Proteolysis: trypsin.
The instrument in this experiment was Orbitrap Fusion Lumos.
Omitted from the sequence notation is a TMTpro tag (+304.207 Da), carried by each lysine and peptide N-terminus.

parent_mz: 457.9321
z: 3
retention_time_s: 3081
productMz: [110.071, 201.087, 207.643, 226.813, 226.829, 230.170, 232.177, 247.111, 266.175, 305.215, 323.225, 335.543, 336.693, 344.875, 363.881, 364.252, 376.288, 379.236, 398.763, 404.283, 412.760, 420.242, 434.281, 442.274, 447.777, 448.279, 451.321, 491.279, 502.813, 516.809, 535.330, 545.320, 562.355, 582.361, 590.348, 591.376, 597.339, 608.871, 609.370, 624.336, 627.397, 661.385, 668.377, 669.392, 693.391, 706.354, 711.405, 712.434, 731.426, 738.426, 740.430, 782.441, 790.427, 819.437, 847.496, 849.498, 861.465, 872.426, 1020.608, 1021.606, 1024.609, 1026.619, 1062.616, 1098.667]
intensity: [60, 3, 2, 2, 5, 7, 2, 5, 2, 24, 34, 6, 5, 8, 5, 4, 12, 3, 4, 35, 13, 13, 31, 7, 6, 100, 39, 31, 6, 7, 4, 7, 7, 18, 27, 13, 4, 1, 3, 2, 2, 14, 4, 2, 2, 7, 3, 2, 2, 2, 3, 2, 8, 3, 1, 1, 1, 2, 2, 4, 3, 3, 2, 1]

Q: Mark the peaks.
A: 451.321 [y1], 582.361 [y2], 711.405 [y3], 782.441 [y4], 420.242 [b1], 491.279 [b2], 590.348 [b3], 661.385 [b4], 790.427 [b5], 693.391 [y3-H2O], 562.355 [a3], 305.215 [tag ion]

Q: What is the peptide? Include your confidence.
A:
#1 DAVAEMK (0.99)

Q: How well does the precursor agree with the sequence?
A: Calculated m/z: 457.9314; error: +1.4 ppm.

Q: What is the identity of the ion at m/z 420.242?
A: The ion at m/z 420.242 is b1, corresponding to the first residue (D), charge 1+.

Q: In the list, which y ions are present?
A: y1, y2, y3 and y4.

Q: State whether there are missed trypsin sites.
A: None.